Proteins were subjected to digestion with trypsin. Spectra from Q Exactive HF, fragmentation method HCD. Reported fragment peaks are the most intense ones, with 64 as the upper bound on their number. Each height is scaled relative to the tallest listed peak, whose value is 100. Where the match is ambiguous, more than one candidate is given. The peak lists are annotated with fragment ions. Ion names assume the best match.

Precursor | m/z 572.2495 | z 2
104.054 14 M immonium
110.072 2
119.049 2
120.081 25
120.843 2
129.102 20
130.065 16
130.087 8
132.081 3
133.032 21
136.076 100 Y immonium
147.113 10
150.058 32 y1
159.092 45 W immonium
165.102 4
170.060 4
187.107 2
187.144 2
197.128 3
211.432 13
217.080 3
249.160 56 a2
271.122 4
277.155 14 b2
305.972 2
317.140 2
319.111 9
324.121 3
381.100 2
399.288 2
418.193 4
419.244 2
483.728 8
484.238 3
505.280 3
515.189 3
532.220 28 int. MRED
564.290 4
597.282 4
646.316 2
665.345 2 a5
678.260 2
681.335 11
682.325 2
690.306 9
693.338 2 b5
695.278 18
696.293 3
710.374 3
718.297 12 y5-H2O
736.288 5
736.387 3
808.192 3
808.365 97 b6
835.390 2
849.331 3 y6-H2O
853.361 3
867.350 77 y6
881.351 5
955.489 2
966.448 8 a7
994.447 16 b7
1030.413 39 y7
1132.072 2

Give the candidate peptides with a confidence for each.
LYMREDWM (prob. 0.99)

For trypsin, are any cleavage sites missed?
Missed sites: 1, after R4.

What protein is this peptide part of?
Atp/gtp-binding protein (CD630_01140, Q18CK2), residues 218 to 225.

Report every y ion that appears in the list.
y1, y6 and y7.

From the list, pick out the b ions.
b2, b5, b6 and b7.